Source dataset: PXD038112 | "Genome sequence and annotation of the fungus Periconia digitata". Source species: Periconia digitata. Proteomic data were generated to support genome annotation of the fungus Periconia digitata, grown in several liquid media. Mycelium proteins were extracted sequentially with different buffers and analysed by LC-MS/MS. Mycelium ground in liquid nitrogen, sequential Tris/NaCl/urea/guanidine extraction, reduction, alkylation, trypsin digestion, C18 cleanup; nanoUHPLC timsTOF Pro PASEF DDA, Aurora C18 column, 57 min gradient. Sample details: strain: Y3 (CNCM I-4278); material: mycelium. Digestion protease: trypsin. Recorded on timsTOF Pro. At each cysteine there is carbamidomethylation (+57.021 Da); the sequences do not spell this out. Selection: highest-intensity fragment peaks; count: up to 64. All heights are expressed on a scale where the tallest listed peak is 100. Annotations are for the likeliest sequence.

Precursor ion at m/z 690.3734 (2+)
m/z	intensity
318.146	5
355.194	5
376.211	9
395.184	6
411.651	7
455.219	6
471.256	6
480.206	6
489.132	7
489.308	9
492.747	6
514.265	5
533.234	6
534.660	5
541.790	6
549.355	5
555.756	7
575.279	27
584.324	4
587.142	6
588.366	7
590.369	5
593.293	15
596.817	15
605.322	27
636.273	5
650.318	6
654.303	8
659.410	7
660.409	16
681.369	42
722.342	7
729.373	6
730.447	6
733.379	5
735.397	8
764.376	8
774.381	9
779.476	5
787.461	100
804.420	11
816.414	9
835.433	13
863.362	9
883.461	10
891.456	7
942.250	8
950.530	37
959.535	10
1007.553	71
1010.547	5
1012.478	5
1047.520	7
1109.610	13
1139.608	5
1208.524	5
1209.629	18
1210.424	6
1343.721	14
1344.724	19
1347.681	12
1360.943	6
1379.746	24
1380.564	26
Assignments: 489.308 [y5] | 588.366 [y6 +V] | 659.410 [y7 +A] | 730.447 [y8 +A] | 787.461 [y9 +G] | 950.530 [y10 +Y] | 1007.553 [y11 +G] | 1209.629 [y13 +TT] | 605.322 [y13(2+)] | 593.293 [b6] | 650.318 [b7 +G] | 891.456 [b10 +AAV] | 596.817 [y13-17(2+)] | 355.194 [b4-18] | 575.279 [b6-18] | 774.381 [b9-18] | 681.369 [precursor-18(2+)] | 1379.746 [precursor]
Rank 1: GITTGYGAAVITAGK
ID confidence: 99%
Alternatives: n/a
Molecular formula: C61H102N16O20; Monoisotopic mass: 1378.7456 Da; Mass error: -9.7 ppm; Backbone bonds with an ion: 8 of 14; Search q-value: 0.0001; Protein: S-(hydroxymethyl)glutathione dehydrogenase (PDIGIT_LOCUS5901, A0A9W4XIH2); Protein positions: 179-193; Taxon: Periconia digitata; Neutral mass: 1378.732 Da; Order not shown by the fragments: G1-I2, I11-K15